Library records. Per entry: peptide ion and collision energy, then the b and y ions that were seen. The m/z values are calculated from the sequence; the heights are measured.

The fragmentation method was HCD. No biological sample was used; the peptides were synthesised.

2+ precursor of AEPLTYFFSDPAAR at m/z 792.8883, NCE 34
175.119 0.063 (y1);
201.087 0.086 (b2);
246.156 0.011 (y2);
298.140 0.073 (b3);
317.193 0.006 (y3);
411.224 0.017 (b4);
414.246 1.000 (y4);
455.725 0.003 (y8(2+));
512.271 0.023 (b5);
529.273 0.038 (y5);
616.305 0.117 (y6);
675.335 0.011 (b6);
692.848 0.045 (y12(2+));
763.373 0.226 (y7);
822.403 0.005 (b7);
910.442 0.303 (y8);
1056.504 0.005 (b9);
1073.505 0.228 (y9);
1174.553 0.256 (y10);
1287.637 0.049 (y11);
1384.690 0.056 (y12)

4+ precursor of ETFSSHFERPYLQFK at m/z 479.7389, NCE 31
147.113 0.153 (y1);
294.181 0.298 (y2);
398.224 0.015 (y6(2+));
455.575 0.527 (y10(3+));
476.274 0.049 (y7(2+));
484.586 0.296 (y11(3+));
513.597 1.000 (y12(3+));
540.795 0.133 (y8(2+));
562.619 0.384 (y13(3+));
596.302 0.013 (y14(3+));
614.330 0.477 (y9(2+));
682.859 0.280 (y10(2+));
726.375 0.221 (y11(2+));
769.891 0.290 (y12(2+));
795.440 0.057 (y6);
951.541 0.016 (y7);
1227.652 0.016 (y9)

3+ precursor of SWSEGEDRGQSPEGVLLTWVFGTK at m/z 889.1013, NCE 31
147.113 0.244 (y1);
248.160 0.089 (y2);
274.119 1.000 (b2);
305.182 0.354 (y3);
361.151 0.110 (b3);
452.250 0.696 (y4);
551.319 0.346 (y5);
610.252 0.065 (b11(2+));
723.903 0.192 (y13(2+));
737.398 0.514 (y6);
751.811 0.166 (b14(2+));
767.419 0.117 (y14(2+));
801.345 0.187 (b15(2+));
838.446 0.905 (y7);
947.385 0.077 (b8);
951.530 0.881 (y8);
995.523 0.168 (y18(2+));
1064.614 0.794 (y9);
1088.555 0.462 (y20(2+));
1153.077 0.188 (y21(2+));
1196.593 0.812 (y22(2+));
1219.497 0.374 (b11);
1220.704 0.220 (y11);
1446.799 0.152 (y13)

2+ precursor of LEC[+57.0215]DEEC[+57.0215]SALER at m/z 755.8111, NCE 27
175.119 0.174 (y1);
243.134 0.559 (b2);
304.162 0.250 (y2);
368.176 0.006 (y6(2+));
403.165 0.228 (b3);
417.246 0.243 (y3);
432.698 0.008 (y7(2+));
488.283 0.193 (y4);
497.219 0.008 (y8(2+));
518.192 0.119 (b4);
554.732 0.007 (y9(2+));
575.315 0.381 (y5);
634.748 1.000 (y10(2+));
647.234 0.088 (b5);
699.269 0.096 (y11(2+));
735.345 0.673 (y6);
776.277 0.056 (b6);
864.388 0.589 (y7);
936.307 0.023 (b7);
993.431 0.441 (y8);
1023.339 0.006 (b8);
1094.376 0.031 (b9);
1108.458 0.617 (y9);
1207.461 0.014 (b10);
1268.488 0.906 (y10);
1336.503 0.007 (b11);
1397.531 0.071 (y11)

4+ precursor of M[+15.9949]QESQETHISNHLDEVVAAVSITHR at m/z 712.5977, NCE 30
175.119 0.212 (y1);
276.101 0.107 (b2);
405.144 0.082 (b3);
413.226 0.231 (y3);
427.746 0.063 (y8(2+));
526.310 0.233 (y4);
556.242 0.129 (b14(3+));
599.257 0.525 (b15(3+));
613.342 1.000 (y5);
632.279 0.433 (b16(3+));
665.302 0.082 (b17(3+));
719.804 0.075 (b12(2+));
783.447 0.460 (y7);
854.484 0.768 (y8);
898.381 0.473 (b15(2+));
947.915 0.453 (b16(2+));
953.553 0.111 (y9);
997.450 0.325 (b17(2+));
1032.968 0.254 (b18(2+));
1068.487 0.096 (b19(2+))

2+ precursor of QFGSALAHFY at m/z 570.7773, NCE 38
182.081 0.263 (y1);
276.134 0.098 (b2);
329.150 0.423 (y2);
333.156 0.050 (b3);
466.208 1.000 (y3);
650.330 0.291 (y5);
721.367 0.203 (y6);
808.399 0.075 (y7);
865.420 0.245 (y8);
1012.489 0.044 (y9)

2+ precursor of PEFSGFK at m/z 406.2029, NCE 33
147.113 1.000 (y1);
227.103 0.345 (b2);
294.181 0.236 (y2);
351.203 0.196 (y3);
438.235 0.367 (y4);
585.303 0.442 (y5);
714.346 0.793 (y6)

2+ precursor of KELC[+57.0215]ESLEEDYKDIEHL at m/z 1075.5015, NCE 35
132.102 0.031 (y1);
258.145 0.148 (b2);
269.161 1.000 (y2);
371.229 0.232 (b3);
398.203 0.178 (y3);
511.287 0.097 (y4);
531.260 0.076 (b4);
626.314 0.162 (y5);
660.302 0.096 (b5);
702.338 0.044 (y11(2+));
747.334 0.090 (b6);
754.409 0.126 (y6);
820.361 0.071 (b13(2+));
860.418 0.106 (b7);
890.391 0.033 (y14(2+));
917.473 0.169 (y7);
946.933 0.029 (y15(2+));
989.461 0.066 (b8);
1009.954 0.058 (b16(2+));
1032.500 0.055 (y8);
1118.503 0.049 (b9);
1161.542 0.060 (y9);
1233.530 0.118 (b10);
1290.585 0.069 (y10);
1403.669 0.037 (y11)

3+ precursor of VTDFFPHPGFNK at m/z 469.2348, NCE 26
131.081 0.001 (y2(2+));
147.113 0.045 (y1);
201.123 0.326 (b2);
261.156 0.047 (y2);
281.653 0.051 (y5(2+));
316.150 0.033 (b3);
350.182 0.135 (y6(2+));
398.709 0.394 (y7(2+));
408.224 0.017 (y3);
422.703 0.006 (b7(2+));
465.246 0.028 (y4);
472.243 0.254 (y8(2+));
545.777 0.310 (y9(2+));
562.298 0.654 (y5);
603.291 0.748 (y10(2+));
610.287 0.005 (b5);
653.814 0.875 (y11(2+));
699.357 0.100 (y6);
707.340 0.003 (b6);
796.410 1.000 (y7);
844.399 0.003 (b7);
943.478 0.147 (y8);
1090.547 0.049 (y9);
1205.574 0.007 (y10)

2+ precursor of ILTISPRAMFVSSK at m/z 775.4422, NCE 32
147.113 0.531 (y1);
227.175 0.708 (b2);
234.145 0.568 (y2);
321.177 0.775 (y3);
328.223 0.354 (b3);
420.245 0.151 (y4);
511.776 0.064 (y9(2+));
567.314 0.110 (y5);
611.834 0.208 (y11(2+));
662.358 0.710 (y12(2+));
698.354 0.063 (y6);
702.389 0.067 (b13(2+));
718.900 0.701 (y13(2+));
1022.545 0.539 (y9);
1109.577 0.775 (y10);
1130.639 0.394 (b10);
1222.661 0.377 (y11);
1229.708 0.497 (b11);
1316.740 0.306 (b12);
1323.709 1.000 (y12);
1403.771 0.217 (b13);
1436.793 0.163 (y13)

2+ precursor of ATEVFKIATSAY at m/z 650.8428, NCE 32
173.092 0.257 (b2);
182.081 1.000 (y1);
253.118 0.303 (y2);
302.135 0.266 (b3);
340.150 0.056 (y3);
401.203 0.197 (b4);
441.198 0.032 (y4);
512.235 0.013 (y5);
548.271 0.097 (b5);
625.319 0.030 (y6);
676.366 0.043 (b6);
753.414 0.140 (y7);
789.451 0.151 (b7);
860.488 0.107 (b8);
900.483 0.228 (y8);
961.535 0.046 (b9);
999.551 0.079 (y9);
1048.567 0.035 (b10);
1119.604 0.029 (b11);
1128.594 0.044 (y10)

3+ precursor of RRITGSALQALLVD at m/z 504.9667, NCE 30
134.045 0.035 (y1);
233.113 0.152 (y2);
346.197 0.012 (y3);
371.720 0.013 (b7(2+));
428.262 0.035 (b8(2+));
492.291 0.176 (b9(2+));
527.809 0.679 (b10(2+));
584.352 1.000 (b11(2+));
584.363 1.000 (b5);
640.893 0.741 (b12(2+));
690.428 0.028 (b13(2+));
1054.612 0.006 (b10);
1167.696 0.005 (b11)

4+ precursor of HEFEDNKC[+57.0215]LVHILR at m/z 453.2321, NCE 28
175.119 0.086 (y1);
267.109 0.355 (b2);
269.677 0.379 (y4(2+));
288.203 0.245 (y2);
319.211 0.071 (y5(2+));
346.880 0.110 (y8(3+));
375.753 0.043 (y6(2+));
384.894 1.000 (y9(3+));
401.287 0.523 (y3);
414.177 0.184 (b3);
423.236 0.094 (y10(3+));
455.768 0.491 (y7(2+));
466.250 0.016 (y11(3+));
470.547 0.114 (b11(3+));
515.273 0.120 (y12(3+));
519.816 0.226 (y8(2+));
530.711 0.119 (b8(2+));
538.346 0.501 (y4);
543.220 0.197 (b4);
558.287 0.080 (y13(3+));
576.837 0.043 (y9(2+));
587.253 0.130 (b9(2+));
634.351 0.052 (y10(2+));
636.788 0.085 (b10(2+));
637.414 0.145 (y5);
658.247 0.575 (b5);
698.872 0.049 (y11(2+));
705.317 0.071 (b11(2+));
750.498 0.046 (y6);
772.290 0.055 (b6);
900.385 0.037 (b7);
910.529 0.053 (y7)

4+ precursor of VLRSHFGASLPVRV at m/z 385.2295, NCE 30
118.086 0.046 (y1);
213.160 0.014 (b2);
235.658 0.476 (y4(2+));
274.187 0.167 (y2);
297.180 0.092 (b5(2+));
319.175 0.035 (b9(3+));
369.261 0.023 (b3);
370.714 0.138 (b6(2+));
373.256 0.409 (y3);
399.224 0.506 (b7(2+));
434.743 0.428 (b8(2+));
470.309 1.000 (y4);
478.259 0.339 (b9(2+));
593.352 0.308 (b5);
740.420 0.016 (b6);
797.442 0.018 (b7);
955.511 0.018 (b9)